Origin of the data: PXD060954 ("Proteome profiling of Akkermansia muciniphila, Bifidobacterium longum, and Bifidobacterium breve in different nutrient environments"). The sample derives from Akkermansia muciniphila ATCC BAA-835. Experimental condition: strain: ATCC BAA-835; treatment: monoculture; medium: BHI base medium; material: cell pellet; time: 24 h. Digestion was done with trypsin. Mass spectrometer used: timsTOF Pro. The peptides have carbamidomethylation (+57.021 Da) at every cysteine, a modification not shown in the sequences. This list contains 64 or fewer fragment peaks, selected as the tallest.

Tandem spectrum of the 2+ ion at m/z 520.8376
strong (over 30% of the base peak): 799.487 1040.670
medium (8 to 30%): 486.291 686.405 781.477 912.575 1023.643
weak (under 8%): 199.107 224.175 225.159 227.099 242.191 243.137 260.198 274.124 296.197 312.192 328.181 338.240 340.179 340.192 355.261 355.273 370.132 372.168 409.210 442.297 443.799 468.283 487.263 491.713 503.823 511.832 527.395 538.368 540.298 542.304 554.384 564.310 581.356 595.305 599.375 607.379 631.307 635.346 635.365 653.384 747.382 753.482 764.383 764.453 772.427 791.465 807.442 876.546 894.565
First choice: KILSLPELK, 99%
Modified residues: none
Calculated monoisotopic mass: 1039.6641 Da
Mass error: -3.3 ppm
Organism: Akkermansia muciniphila
Measured neutral mass: 1039.661 Da
Order taken from the database: P6-E7
Fragment matches:
224.175 → b2-H2O
225.159 → b2-NH3
242.191 → b2
260.198 → y2
338.240 → b3-NH3
355.273 → b3
442.297 → b4
468.283 → y4-H2O
486.291 → y4
511.832 → precursor-H2O++
538.368 → b5-NH3
581.356 → y5-H2O
599.375 → y5
686.405 → y6
753.482 → a7
764.453 → b7-NH3
781.477 → b7
799.487 → y7
876.546 → b8-H2O
894.565 → b8
912.575 → y8
1040.670 → precursor